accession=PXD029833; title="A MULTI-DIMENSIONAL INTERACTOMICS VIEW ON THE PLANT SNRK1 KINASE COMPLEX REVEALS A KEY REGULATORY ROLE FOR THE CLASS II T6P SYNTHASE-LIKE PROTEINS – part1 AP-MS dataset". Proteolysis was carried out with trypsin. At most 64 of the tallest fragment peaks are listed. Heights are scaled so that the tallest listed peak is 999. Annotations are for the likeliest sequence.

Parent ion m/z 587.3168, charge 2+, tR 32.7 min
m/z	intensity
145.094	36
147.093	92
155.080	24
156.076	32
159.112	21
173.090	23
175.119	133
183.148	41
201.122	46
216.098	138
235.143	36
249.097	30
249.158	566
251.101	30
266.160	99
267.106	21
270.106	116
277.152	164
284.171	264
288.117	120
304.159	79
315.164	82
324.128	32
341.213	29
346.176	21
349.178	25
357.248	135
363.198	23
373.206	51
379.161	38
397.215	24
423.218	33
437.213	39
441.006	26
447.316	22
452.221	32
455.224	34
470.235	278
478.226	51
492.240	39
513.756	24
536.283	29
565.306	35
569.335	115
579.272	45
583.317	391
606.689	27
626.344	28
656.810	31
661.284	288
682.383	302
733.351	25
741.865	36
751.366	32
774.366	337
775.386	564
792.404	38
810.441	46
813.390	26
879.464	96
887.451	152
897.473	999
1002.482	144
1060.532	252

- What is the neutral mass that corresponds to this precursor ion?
  First m/z − 1.00728, then × 2: 1172.619 Da.

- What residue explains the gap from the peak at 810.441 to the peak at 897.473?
  Delta = 87.032; match: serine (S) (residue mass 87.032).

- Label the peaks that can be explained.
  internal-SQ: 216.10
internal-EH-H2O: 249.10
a2: 249.16
internal-YS: 251.10
y2-H2O: 266.16
internal-EH: 267.11
b2: 277.15
y2: 284.17
internal-SQV: 315.16
internal-GEH: 324.13
internal-QVI: 341.21
b3-H2O: 346.18
internal-YSQ: 379.16
y7-NH3^2: 397.22
internal-IGEH: 437.21
y4-H2O: 452.22
y4: 470.24
internal-YSQV: 478.23
b4: 492.24
y5-H2O: 565.31
y5: 583.32
y6: 682.38
y7: 810.44
y8-H2O: 879.46
y8: 897.47
y9: 1060.53

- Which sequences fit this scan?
  IYSQVIGEHK - 0.99